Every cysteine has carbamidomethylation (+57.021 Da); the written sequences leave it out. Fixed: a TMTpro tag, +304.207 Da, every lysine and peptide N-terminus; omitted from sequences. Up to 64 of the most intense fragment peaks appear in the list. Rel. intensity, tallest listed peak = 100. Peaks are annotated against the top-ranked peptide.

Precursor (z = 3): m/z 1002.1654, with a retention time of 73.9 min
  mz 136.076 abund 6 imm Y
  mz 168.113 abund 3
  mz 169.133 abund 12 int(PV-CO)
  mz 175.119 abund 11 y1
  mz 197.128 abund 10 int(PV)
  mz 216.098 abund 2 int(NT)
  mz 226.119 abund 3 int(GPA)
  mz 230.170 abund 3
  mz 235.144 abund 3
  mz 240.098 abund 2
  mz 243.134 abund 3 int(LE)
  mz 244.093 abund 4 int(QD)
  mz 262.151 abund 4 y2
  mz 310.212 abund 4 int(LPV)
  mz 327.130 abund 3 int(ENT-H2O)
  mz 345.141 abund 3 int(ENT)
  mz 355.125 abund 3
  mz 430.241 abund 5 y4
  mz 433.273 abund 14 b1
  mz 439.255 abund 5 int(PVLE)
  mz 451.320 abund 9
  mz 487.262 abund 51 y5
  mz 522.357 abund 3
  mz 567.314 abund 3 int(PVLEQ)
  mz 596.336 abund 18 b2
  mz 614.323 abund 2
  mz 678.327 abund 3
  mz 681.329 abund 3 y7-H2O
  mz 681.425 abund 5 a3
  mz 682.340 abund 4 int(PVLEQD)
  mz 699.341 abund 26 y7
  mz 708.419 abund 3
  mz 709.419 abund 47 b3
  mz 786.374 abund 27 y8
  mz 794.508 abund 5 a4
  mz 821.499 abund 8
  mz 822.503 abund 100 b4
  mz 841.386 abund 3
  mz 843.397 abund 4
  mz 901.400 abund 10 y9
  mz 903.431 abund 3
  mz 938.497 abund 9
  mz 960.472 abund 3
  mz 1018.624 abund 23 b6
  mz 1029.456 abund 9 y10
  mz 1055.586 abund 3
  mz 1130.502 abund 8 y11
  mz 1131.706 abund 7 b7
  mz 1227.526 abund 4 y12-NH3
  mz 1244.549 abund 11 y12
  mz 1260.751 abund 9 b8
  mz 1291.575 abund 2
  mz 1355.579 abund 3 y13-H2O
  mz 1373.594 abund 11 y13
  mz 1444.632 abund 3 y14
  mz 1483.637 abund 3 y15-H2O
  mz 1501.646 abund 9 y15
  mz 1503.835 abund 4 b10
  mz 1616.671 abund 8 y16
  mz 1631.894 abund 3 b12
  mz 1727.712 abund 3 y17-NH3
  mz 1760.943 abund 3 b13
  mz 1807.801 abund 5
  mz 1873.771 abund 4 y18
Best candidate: QYLLPVLEQDGAENTQDSPDGPASR
Estimated confidence: 99%
Modified residues: only the fixed ones; Chemical formula: C122[13C]7H203N33[15N]2O47; Calculated monoisotopic mass: 3003.4746 Da; Precursor mass error: -0.1 ppm; Cleavages seen: 21 of 24; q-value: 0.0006; Organism: Mus musculus; Measured neutral mass: 3003.474 Da; Peptide ends: one end was not made by the enzyme

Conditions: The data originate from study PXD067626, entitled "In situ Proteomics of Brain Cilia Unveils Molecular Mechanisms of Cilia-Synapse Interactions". The specimen is from Mus musculus. Experimental condition: extract: streptavidin-enriched biotinylated proteins; fraction: fraction 3. The peptides come from proteins digested with trypsin. The data were collected using HCD fragmentation.